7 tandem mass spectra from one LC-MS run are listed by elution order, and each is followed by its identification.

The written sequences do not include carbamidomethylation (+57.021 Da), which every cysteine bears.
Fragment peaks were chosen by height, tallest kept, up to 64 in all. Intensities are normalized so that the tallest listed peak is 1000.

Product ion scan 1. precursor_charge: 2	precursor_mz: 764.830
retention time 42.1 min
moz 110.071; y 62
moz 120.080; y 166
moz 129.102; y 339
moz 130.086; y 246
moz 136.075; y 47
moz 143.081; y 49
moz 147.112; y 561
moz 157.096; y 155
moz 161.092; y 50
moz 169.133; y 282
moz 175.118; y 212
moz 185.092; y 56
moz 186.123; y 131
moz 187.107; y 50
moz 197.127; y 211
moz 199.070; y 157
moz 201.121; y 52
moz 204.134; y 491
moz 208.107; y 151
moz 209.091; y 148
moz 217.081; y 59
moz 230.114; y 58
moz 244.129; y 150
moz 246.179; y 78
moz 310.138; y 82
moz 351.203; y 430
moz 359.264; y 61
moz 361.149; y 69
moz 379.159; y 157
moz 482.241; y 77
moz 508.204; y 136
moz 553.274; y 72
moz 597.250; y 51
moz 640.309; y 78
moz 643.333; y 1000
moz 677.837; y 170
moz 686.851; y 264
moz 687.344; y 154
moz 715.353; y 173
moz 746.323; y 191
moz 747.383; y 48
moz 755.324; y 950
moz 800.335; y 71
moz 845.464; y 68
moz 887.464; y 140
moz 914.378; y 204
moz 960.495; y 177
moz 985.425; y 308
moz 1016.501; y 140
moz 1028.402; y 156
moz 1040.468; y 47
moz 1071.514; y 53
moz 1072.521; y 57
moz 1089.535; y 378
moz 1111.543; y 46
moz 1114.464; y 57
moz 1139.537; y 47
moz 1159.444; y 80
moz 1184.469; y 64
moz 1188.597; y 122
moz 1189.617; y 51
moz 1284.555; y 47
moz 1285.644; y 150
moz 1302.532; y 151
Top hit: QPTSEANCSAMFGK with an M+1 precursor (confidence 90%)
Assigned peaks:
ion	m/z
y1	147.112
y2	204.134
y3	351.203
y4	482.241
y5	553.274
y6	640.309
y7	800.335
y8	914.378
y9	985.425
y10	1114.464
y12	1302.532
y1-H2O	129.102
y1-NH3	130.086
y2-H2O	186.123
y2-NH3	187.107
y11-NH3	1184.469
y12-H2O	1284.555
b2-H2O	208.107
b2-NH3	209.091
b3-NH3	310.138
b6-NH3	597.250
b10-H2O	1028.402
b11-H2O	1159.444
prec-H2O(2+)	755.324
SE-H2O internal	199.070
SE internal	217.081
immonium F	120.080

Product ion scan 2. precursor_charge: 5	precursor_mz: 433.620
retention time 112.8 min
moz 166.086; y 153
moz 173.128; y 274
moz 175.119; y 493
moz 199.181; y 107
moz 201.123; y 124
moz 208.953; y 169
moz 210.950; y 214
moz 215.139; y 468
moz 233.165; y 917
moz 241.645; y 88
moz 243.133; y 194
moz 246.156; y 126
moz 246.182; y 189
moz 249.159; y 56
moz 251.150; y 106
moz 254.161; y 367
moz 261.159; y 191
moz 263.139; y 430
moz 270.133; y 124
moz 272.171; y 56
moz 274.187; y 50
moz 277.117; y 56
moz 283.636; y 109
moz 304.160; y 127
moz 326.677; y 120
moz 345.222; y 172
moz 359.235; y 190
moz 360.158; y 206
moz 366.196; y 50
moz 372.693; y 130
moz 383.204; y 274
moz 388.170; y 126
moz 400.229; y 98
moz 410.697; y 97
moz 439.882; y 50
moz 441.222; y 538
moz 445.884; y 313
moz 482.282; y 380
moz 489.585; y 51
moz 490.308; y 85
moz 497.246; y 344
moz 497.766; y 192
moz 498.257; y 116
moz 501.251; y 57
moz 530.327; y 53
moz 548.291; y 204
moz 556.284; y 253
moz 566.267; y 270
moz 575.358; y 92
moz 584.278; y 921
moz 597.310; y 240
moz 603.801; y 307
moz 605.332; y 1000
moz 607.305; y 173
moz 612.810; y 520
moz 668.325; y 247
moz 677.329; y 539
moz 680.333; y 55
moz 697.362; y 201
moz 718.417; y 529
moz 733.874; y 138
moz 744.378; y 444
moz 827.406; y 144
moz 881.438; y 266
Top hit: RPENSLLEETLHFDHAVR with an M+1 precursor (confidence 90%)
Assigned peaks:
ion	m/z
y1	175.119
y2	274.187
y3	345.222
y4	482.282
y4(2+)	241.645
y5	597.310
y6	744.378
y6(2+)	372.693
y7	881.438
y7(2+)	441.222
y8(2+)	497.766
y9(2+)	548.291
y10(2+)	612.810
y11(2+)	677.329
y12(2+)	733.874
y12(3+)	489.585
y14(3+)	556.284
b2	254.161
b3	383.204
b4	497.246
b5	584.278
b6	697.362
y10-H2O(2+)	603.801
y11-H2O(2+)	668.325
b5-H2O	566.267
b5-H2O(2+)	283.636
b6-NH3	680.333
SL-CO internal	173.128
SL internal	201.123
TL internal	215.139
LE internal	243.133
LH internal	251.150

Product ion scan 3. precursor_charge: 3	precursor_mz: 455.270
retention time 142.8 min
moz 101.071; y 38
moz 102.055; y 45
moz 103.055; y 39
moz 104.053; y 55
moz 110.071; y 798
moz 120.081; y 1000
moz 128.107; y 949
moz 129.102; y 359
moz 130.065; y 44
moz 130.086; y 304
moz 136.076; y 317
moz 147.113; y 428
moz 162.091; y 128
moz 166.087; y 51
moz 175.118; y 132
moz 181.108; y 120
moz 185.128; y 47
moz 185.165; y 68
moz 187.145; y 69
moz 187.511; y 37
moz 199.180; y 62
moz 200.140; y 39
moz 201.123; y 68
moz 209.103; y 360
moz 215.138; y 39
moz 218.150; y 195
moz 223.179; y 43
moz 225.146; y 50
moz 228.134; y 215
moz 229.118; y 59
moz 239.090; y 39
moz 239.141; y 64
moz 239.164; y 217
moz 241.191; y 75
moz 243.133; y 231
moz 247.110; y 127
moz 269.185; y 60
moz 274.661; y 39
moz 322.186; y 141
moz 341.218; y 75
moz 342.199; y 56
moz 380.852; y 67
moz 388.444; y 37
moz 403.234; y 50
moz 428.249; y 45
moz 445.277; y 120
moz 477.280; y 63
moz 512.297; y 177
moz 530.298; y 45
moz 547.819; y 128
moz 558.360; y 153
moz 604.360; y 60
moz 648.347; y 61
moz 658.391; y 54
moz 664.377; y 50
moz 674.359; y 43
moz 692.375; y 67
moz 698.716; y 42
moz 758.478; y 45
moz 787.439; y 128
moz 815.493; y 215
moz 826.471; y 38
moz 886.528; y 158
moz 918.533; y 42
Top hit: [Carbamyl]-LIAHAGSLLNLAK (confidence 90%)
Assigned peaks:
ion	m/z
y1	147.113
y2	218.150
y4	445.277
y5	558.360
y7	758.478
y8	815.493
y9	886.528
y10(2+)	512.297
y11(2+)	547.819
y12(2+)	604.360
b3	341.218
y1-NH3	130.086
y2-H2O	200.140
y2-NH3	201.123
y4-NH3	428.249
a1	129.102
IAH internal	322.186
immonium H	110.071

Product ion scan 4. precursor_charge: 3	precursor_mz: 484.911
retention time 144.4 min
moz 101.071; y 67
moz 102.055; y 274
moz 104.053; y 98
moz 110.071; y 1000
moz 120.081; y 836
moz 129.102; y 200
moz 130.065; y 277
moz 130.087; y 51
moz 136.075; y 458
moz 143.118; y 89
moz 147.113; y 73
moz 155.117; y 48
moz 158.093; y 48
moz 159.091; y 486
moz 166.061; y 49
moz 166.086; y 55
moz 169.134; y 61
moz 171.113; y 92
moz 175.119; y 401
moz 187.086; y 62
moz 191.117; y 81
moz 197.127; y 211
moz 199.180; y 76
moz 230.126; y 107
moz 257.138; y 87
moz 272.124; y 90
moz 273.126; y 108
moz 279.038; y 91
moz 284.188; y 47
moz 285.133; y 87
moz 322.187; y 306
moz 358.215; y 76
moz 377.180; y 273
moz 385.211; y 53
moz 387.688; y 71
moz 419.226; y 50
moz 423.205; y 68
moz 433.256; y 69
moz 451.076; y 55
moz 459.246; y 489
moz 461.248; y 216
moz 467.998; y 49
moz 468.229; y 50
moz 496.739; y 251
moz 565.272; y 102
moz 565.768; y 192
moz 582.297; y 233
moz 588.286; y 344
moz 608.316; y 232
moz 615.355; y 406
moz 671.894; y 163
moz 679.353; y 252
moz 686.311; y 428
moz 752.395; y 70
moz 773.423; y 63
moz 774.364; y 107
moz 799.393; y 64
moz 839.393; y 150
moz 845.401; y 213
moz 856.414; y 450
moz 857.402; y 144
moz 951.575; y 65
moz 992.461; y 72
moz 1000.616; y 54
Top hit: [Gln->pyro-Glu]-QLVHFAWEHFR (confidence 99%)
Assigned peaks:
ion	m/z
y1	175.119
y2	322.187
y3	459.246
y3(2+)	230.126
y4	588.286
y5	774.364
y5(2+)	387.688
y6	845.401
y6(2+)	423.205
y7	992.461
y7(2+)	496.739
y8(2+)	565.272
y8(3+)	377.180
b4	461.248
b5	608.316
b6	679.353
y1-NH3	158.093
a2	197.127
a4	433.256
HF-CO internal	257.138
HF internal	285.133
immonium Q	101.071
immonium E	102.055
immonium H	110.071
immonium F	120.081
immonium W	159.091

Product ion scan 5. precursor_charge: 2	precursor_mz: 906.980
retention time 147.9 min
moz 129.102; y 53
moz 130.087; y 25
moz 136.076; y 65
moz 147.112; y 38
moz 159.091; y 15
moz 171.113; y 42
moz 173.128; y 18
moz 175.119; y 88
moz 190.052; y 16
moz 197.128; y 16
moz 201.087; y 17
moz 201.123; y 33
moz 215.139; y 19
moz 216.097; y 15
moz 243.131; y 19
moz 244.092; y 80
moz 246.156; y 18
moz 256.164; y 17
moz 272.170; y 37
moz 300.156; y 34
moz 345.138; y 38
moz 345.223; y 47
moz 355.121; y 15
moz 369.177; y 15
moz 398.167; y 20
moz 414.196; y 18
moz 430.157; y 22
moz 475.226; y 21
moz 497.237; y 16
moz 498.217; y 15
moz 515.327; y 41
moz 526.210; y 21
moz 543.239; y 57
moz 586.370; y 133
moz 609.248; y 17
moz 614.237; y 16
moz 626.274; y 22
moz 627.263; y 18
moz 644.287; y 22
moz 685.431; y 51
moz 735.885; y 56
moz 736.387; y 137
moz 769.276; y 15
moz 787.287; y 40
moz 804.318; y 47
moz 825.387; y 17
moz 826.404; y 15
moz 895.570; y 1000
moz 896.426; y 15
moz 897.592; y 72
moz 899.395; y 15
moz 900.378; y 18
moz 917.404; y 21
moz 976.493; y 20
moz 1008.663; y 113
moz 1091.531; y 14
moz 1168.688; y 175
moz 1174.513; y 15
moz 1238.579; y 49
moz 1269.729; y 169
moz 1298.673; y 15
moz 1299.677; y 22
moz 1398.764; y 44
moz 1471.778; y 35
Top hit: LGENETCIPIVAGIVAR with an M+1 precursor (confidence 90%)
Assigned peaks:
ion	m/z
y1	175.119
y2	246.156
y3	345.223
y5	515.327
y6	586.370
y7	685.431
y9	895.570
y10	1008.663
y11	1168.688
y12	1269.729
y13	1398.764
b2	171.113
b3	300.156
b4	414.196
b5	543.239
b6	644.287
b7	804.318
b8	917.404
b5-NH3	526.210
b6-H2O	626.274
b6-NH3	627.263
b7-NH3	787.287
b8-H2O	899.395
b8-NH3	900.378
EN-CO internal	216.097
EN internal	244.092
NET internal	345.138
GENE internal	430.157

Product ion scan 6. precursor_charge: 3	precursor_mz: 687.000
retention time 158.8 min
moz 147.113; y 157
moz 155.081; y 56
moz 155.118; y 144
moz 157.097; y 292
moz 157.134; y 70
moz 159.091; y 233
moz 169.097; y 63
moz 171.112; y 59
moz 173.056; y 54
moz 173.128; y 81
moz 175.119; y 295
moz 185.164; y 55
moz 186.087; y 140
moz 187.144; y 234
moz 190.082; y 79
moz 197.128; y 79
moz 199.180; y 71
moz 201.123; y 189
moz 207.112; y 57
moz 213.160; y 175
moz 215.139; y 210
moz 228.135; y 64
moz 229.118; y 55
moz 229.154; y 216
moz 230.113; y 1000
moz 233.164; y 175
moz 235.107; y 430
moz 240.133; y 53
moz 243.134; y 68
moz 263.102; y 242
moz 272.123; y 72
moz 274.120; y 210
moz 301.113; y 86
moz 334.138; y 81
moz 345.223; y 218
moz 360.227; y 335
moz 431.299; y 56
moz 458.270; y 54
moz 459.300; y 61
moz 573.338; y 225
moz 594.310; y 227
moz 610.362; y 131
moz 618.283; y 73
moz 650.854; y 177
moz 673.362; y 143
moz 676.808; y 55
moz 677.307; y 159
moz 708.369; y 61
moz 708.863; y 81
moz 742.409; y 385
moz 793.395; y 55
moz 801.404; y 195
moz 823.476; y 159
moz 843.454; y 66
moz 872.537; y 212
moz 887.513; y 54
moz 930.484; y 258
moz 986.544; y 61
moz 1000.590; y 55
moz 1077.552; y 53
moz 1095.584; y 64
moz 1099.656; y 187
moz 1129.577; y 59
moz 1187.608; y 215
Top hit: GVDGQ[Deamidated]WDLSNYHLLDLGR (confidence 90%); or GVDGQWDLSNYHLLDLGR with an M+1 precursor (confidence 10%)
The 1 Da shift has two readings: isotope or deamidation.
Assigned peaks for the leading candidate:
ion	m/z
y1	175.119
y3	345.223
y5	573.338
y7	823.476
y8	986.544
y10	1187.608
y10(2+)	594.310
y11(2+)	650.854
y12(2+)	708.369
y13(2+)	801.404
b2	157.097
b3	272.123
immonium W	159.091

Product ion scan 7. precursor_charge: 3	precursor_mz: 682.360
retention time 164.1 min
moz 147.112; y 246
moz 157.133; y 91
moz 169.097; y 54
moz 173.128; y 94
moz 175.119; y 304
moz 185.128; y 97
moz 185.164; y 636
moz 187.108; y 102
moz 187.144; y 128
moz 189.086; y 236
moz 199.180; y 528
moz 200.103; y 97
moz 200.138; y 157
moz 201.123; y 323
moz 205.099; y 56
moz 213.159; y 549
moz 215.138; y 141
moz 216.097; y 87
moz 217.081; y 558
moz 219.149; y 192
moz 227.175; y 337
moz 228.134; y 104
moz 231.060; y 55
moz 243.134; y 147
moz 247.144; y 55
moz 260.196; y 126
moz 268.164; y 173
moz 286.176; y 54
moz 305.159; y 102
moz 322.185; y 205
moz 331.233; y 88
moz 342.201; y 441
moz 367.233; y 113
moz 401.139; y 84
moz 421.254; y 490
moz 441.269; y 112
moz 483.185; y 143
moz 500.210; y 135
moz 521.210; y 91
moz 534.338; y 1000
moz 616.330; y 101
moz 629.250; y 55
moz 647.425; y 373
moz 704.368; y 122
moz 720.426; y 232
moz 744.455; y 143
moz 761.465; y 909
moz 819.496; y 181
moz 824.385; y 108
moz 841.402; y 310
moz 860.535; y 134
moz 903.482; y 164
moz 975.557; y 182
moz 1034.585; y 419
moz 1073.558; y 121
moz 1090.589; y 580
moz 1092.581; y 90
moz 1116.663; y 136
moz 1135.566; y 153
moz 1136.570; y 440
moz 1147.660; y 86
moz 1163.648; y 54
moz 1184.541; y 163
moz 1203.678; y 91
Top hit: VIEVGNNDIDDVNIIVFR with an M+1 precursor (confidence 90%)
Assigned peaks:
ion	m/z
y1	175.119
y2	322.185
y3	421.254
y4	534.338
y5	647.425
y6	761.465
y7	860.535
y8	975.557
y9	1090.589
y10	1203.678
b2	213.159
b3	342.201
b4	441.269
b8	841.402
b11	1184.541
y2-NH3	305.159
y9-NH3	1073.558
a2	185.164
II-CO internal	199.180
NI-CO internal	200.138
IE-CO internal	215.138
VF-CO internal	219.149
II internal	227.175
NI internal	228.134
DD internal	231.060
IE internal	243.134
VF internal	247.144
GNND internal	401.139

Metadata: Organism of origin: Homo sapiens. Experimental condition: material: cultured cells; medium: RPMI 1640 with 10% fetal calf serum. The protease here was trypsin. Method used for fragmentation: HCD.